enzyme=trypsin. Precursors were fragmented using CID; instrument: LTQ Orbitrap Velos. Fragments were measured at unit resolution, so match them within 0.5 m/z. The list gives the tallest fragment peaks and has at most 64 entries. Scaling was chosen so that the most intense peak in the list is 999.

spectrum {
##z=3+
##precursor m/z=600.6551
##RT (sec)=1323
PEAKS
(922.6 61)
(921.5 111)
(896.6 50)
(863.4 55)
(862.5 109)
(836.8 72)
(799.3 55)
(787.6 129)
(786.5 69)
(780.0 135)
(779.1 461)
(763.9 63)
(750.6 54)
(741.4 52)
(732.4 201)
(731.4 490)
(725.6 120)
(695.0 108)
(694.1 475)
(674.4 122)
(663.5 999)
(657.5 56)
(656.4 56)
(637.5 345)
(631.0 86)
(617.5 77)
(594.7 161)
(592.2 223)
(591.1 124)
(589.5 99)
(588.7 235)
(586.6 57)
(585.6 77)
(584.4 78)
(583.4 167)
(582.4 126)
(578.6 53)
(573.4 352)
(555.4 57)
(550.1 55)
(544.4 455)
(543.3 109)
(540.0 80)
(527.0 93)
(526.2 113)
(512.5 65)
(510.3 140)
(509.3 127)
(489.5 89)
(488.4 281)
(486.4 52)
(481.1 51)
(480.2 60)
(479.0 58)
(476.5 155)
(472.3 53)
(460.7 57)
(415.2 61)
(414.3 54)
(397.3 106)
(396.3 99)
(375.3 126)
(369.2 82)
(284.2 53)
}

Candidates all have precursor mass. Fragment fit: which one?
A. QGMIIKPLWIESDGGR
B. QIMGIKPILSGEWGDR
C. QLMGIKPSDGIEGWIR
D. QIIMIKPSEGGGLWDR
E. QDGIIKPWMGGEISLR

Answer: E, QDGIIKPWMGGEISLR. Matches among the b and y ions: 3 for A, 3 for B, 4 for C, 7 for D and 16 for E.

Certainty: 99%
Fragment ions: 375.3 [y3 +SLR] | 488.4 [y4 +I] | 617.5 [y5 +E] | 674.4 [y6 +G] | 731.4 [y7 +G] | 862.5 [y8 +M] | 573.4 [y10^2+ +PW] | 637.5 [y11^2+ +K] | 694.1 [y12^2+ +I] | 750.6 [y13^2+ +I] | 779.1 [y14^2+ +G] | 836.8 [y15^2+ +D] | 414.3 [b4] | 656.4 [y6-H2O] | 284.2 [b3-NH3] | 396.3 [b4-H2O] | 397.3 [b4-NH3] | 509.3 [b5-H2O] | 510.3 [b5-NH3] | 583.4 [b11-H2O^2+] | 594.7 [p-H2O^3+] | 489.5 [y4 13C] | 732.4 [y7 13C] | 863.4 [y8 13C]